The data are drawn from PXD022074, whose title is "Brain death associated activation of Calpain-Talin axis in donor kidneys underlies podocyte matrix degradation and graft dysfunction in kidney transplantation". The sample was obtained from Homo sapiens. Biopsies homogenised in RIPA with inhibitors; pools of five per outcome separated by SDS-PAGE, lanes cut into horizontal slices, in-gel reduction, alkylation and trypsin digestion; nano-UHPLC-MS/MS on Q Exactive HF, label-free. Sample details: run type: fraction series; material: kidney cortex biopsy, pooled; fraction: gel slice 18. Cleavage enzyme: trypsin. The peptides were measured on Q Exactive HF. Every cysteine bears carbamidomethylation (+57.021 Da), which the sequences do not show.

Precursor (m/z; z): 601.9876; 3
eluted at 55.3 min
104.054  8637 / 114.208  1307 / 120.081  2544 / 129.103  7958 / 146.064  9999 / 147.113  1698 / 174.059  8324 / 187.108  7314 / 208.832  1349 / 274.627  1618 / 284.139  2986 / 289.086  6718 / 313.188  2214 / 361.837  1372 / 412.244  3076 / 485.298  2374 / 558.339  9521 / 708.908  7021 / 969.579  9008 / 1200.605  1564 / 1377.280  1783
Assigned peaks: y1 +K at 147.113; y4 +PWK at 558.339; y8 at 969.579; y8^2 at 485.298; y13^2 at 708.908; b1 +(+42.01)-M at 174.059; b2 +D at 289.086; y1-H2O at 129.103; a1 at 146.064; internal VS at 187.108; internal PW at 284.139; internal PSK at 313.188; imm M at 104.054; imm F at 120.081
Proposed peptides:
- (+42.01)-MDVSGVGFPSKVPWKK	0.90
Elemental formula: C84H130N20O22S
Precursor mass error: +1.1 ppm
Explained intensity: 88%
Backbone bonds with an ion: 6 of 15
Taxon: Homo sapiens